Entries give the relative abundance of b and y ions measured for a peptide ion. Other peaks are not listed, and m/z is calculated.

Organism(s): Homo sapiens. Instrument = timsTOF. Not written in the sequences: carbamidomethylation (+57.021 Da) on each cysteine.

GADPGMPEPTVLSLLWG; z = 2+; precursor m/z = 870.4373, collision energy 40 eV
• 262.119 3166 [y(2)]
• 375.203 5776 [y(3)]
• 398.167 4443 [b(5)]
• 529.208 9999 [b(6)]
• 575.319 1888 [y(5)]
• 688.403 4389 [y(6)]
• 755.303 611 [b(8)]
• 953.403 2722 [b(10)]
• 1052.472 555 [b(11)]
• 1211.667 1389 [y(11)]
• 1365.672 3166 [b(14)]

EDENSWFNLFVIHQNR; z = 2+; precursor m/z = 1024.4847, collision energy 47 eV
• 289.162 2057 [y(2)]
• 374.119 3332 [b(3)]
• 417.220 6806 [y(3)]
• 488.162 4184 [b(4)]
• 554.279 8368 [y(4)]
• 575.194 4538 [b(5)]
• 667.363 9999 [y(5)]
• 761.274 3120 [b(6)]
• 766.432 8368 [y(6)]
• 908.342 8153 [b(7)]
• 913.500 8368 [y(7)]
• 1022.385 3545 [b(8)]
• 1026.584 4751 [y(8)]
• 1135.469 7944 [b(9)]
• 1140.627 4963 [y(9)]
• 1282.537 6454 [b(10)]
• 1287.696 5317 [y(10)]
• 1381.606 3618 [b(11)]
• 1473.775 1277 [y(11)]
• 1560.807 2978 [y(12)]

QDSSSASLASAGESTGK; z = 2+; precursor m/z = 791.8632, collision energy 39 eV
• 305.182 6630 [y(3)]
• 418.157 1158 [b(4)]
• 505.189 9999 [b(5)]
• 521.257 9159 [y(5)]
• 576.226 8944 [b(6)]
• 578.278 4421 [y(6)]
• 649.315 9369 [y(7)]
• 663.258 8525 [b(7)]
• 736.347 8944 [y(8)]
• 776.342 1158 [b(8)]
• 807.384 9262 [y(9)]
• 847.379 4316 [b(9)]
• 920.468 1053 [y(10)]
• 1007.500 5263 [y(11)]
• 1078.537 6313 [y(12)]
• 1165.570 4106 [y(13)]
• 1252.602 8315 [y(14)]
• 1339.634 4211 [y(15)]

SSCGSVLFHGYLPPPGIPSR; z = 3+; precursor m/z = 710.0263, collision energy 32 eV
• 410.737 9882 [y(8)++]
• 626.362 9999 [y(6)]
• 723.415 6235 [y(7)]
• 820.468 5175 [y(8)]
• 838.376 2470 [b(8)]
• 933.552 7763 [y(9)]
• 975.435 7529 [b(9)]
• 977.504 5766 [y(18)++]
• 1308.604 4587 [b(12)]

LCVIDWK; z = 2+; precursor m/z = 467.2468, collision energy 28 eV
• 274.122 2773 [b(2)]
• 333.192 2773 [y(2)]
• 373.190 3103 [b(3)]
• 448.219 3906 [y(3)]
• 486.274 1460 [b(4)]
• 561.303 2263 [y(4)]
• 660.372 4563 [y(5)]
• 820.402 9999 [y(6)]

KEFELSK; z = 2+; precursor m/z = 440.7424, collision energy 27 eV
• 234.145 2489 [y(2)]
• 258.145 2942 [b(2)]
• 347.229 4614 [y(3)]
• 405.213 5522 [b(3)]
• 476.271 1991 [y(4)]
• 534.256 2624 [b(4)]
• 623.340 4389 [y(5)]
• 647.340 3032 [b(5)]
• 734.372 3213 [b(6)]
• 752.383 9999 [y(6)]

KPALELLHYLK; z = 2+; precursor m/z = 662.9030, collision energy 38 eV
• 260.197 3547 [y(2)]
• 410.276 4194 [b(4)]
• 423.260 7338 [y(3)]
• 560.319 3872 [y(4)]
• 652.403 5483 [b(6)]
• 673.403 4033 [y(5)]
• 765.487 9999 [b(7)]
• 786.487 3144 [y(6)]
• 902.546 7660 [b(8)]
• 915.530 3547 [y(7)]
• 1028.614 5082 [y(8)]
• 1065.609 3952 [b(9)]
• 1099.651 5966 [y(9)]
• 1196.704 4033 [y(10)]

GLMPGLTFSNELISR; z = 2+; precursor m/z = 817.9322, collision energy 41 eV
• 262.151 7177 [y(2)]
• 302.153 3816 [b(3)]
• 375.235 7177 [y(3)]
• 399.206 5039 [b(4)]
• 456.228 6489 [b(5)]
• 488.319 3281 [y(4)]
• 569.312 5727 [b(6)]
• 617.362 3969 [y(5)]
• 670.359 5571 [b(7)]
• 731.405 6108 [y(6)]
• 817.428 1680 [b(8)]
• 818.437 8852 [y(7)]
• 965.505 8471 [y(8)]
• 1018.503 4733 [b(10)]
• 1066.553 9999 [y(9)]
• 1179.637 5571 [y(10)]
• 1236.658 1832 [y(11)]
• 1333.711 8319 [y(12)]

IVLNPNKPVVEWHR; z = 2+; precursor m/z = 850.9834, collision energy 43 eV
• 213.160 7519 [b(2)]
• 326.244 9999 [b(3)]
• 627.300 6059 [y(4)]
• 779.477 6933 [b(7)]
• 922.489 5400 [y(7)]
• 1074.667 2553 [b(10)]
• 1261.680 5327 [y(10)]

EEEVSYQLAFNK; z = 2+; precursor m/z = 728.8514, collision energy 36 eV
• 259.092 9569 [b(2)]
• 388.135 9999 [b(3)]
• 408.224 9857 [y(3)]
• 479.261 8144 [y(4)]
• 592.345 5141 [y(5)]
• 720.404 6284 [y(6)]
• 883.467 6713 [y(7)]
• 970.499 6000 [y(8)]
• 1196.547 9857 [b(10)]
• 1198.610 7714 [y(10)]

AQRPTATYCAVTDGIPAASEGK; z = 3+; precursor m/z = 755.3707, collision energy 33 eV
• 330.172 4189 [y(7)++]
• 333.177 3737 [y(3)]
• 356.204 2612 [b(3)]
• 420.209 4504 [y(4)]
• 445.230 2522 [b(8)++]
• 491.246 3379 [y(5)]
• 523.262 5136 [y(11)++]
• 525.245 4594 [b(9)++]
• 554.305 1171 [b(5)]
• 560.764 7568 [b(10)++]
• 562.283 450 [y(6)]
• 608.314 3737 [y(13)++]
• 610.298 5268 [b(11)++]
• 625.342 2927 [b(6)]
• 659.336 9999 [y(7)]
• 660.822 3874 [b(12)++]
• 726.389 2746 [b(7)]
• 746.846 4414 [b(14)++]
• 769.861 4008 [y(15)++]
• 772.420 2297 [y(8)]
• 803.388 2116 [b(15)++]
• 829.441 2297 [y(9)]
• 889.453 3198 [b(8)]
• 944.468 901 [y(10)]
• 1045.516 5405 [y(11)]
• 1049.483 2207 [b(9)]
• 1120.520 1666 [b(10)]
• 1144.584 3154 [y(12)]
• 1219.589 1937 [b(11)]
• 1492.685 2612 [b(14)]

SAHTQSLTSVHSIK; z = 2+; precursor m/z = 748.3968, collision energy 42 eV
• 397.183 6933 [b(4)]
• 525.242 6933 [b(5)]
• 583.356 8520 [y(5)]
• 670.388 6362 [y(6)]
• 725.358 9999 [b(7)]
• 771.436 2727 [y(7)]
• 826.405 7499 [b(8)]
• 1012.506 6479 [b(10)]
• 1149.565 4885 [b(11)]

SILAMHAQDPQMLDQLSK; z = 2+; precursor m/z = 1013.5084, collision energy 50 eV
• 314.207 5341 [b(3)]
• 347.229 9418 [y(3)]
• 385.245 9999 [b(4)]
• 590.314 5048 [y(5)]
• 653.344 874 [b(6)]
• 703.398 9516 [y(6)]
• 724.381 6406 [b(7)]
• 852.440 4660 [b(8)]
• 962.498 6308 [y(8)]
• 967.467 1844 [b(9)]
• 1059.550 4465 [y(9)]
• 1679.788 4174 [b(15)]

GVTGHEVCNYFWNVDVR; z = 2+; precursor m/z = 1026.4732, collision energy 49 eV
• 452.225 7807 [b(5)]
• 581.268 4794 [b(6)]
• 680.336 9999 [b(7)]
• 788.405 5888 [y(6)]
• 935.473 4521 [y(7)]
• 1098.537 1233 [y(8)]
• 1117.473 7123 [b(10)]